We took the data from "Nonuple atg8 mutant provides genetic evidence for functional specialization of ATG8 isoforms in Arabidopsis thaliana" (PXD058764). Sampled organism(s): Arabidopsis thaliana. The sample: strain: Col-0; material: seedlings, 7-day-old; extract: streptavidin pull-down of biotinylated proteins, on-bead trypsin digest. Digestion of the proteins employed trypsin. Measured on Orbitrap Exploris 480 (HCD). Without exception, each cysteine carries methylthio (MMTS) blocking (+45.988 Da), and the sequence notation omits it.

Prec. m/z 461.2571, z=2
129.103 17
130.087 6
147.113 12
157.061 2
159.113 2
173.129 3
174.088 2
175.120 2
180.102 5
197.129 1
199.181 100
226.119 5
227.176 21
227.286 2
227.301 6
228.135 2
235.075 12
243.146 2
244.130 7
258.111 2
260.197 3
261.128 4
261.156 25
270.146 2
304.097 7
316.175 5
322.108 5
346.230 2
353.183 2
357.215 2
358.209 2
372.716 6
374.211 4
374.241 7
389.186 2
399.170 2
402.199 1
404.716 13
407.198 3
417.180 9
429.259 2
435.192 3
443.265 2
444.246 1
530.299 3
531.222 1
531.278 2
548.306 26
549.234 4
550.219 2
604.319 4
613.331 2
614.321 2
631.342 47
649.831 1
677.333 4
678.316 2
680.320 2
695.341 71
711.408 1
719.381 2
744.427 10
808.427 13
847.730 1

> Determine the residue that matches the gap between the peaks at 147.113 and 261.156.
The gap comes to 114.043. The residue that fits is asparagine (N), residue mass 114.043.

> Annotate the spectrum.
mz,ion
129.103,y1-H2O
130.087,y1-NH3
147.113,y1
199.181,a2
227.176,b2
228.135,internal IN
235.075,internal M(+15.99)S
243.146,y2-H2O
244.130,y2-NH3
261.128,internal IM(+15.99)
261.156,y2
304.097,internal M(+15.99)SS-H2O
322.108,internal M(+15.99)SS
357.215,y3-NH3
372.716,y7-CH4SO²⁺
374.211,b3
374.241,y3
402.199,internal SSIN
404.716,y7²⁺
429.259,parent-CH4SO²⁺
435.192,internal IM(+15.99)SS
443.265,y4-H2O
444.246,y4-NH3
530.299,y5-H2O
531.278,y5-NH3
548.306,y5
631.342,y6-CH4SO
677.333,y6-H2O
678.316,y6-NH3
695.341,y6
711.408,b7-CH4SO
744.427,y7-CH4SO
808.427,y7

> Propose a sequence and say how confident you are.
  LIM(+15.99)SSINK: 99%